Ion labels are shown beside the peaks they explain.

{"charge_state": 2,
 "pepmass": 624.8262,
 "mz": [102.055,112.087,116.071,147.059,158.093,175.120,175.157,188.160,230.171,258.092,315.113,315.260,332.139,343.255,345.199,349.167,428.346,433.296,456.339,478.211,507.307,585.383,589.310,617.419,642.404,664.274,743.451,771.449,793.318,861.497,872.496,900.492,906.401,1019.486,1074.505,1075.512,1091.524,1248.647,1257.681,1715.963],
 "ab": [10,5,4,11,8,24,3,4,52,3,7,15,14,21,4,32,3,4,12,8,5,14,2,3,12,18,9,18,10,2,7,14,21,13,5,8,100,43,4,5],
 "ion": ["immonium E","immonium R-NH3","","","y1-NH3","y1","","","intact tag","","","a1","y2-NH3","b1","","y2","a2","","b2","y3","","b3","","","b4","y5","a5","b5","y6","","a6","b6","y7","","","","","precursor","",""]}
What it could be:
1. (tmt)-LLEGEEC(pam)R - confident
PTMs: a TMT 6/10/11-plex tag on the N-terminus and propionamide on C7; Chemical formula: C49[13C]4H90N13[15N]O18S; Error: -0.3 ppm; Matched intensity: 66%; Bonds covered: 7 of 7; Precursor neutral mass: 1247.638 Da

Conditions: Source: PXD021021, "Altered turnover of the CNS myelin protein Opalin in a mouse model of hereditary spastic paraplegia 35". The biological material was derived from Mus musculus. Protease used: trypsin. Spectra were acquired on LTQ Orbitrap Velos. Multiply charged fragments may be listed at their singly charged m/z, since the data were charge-deconvoluted.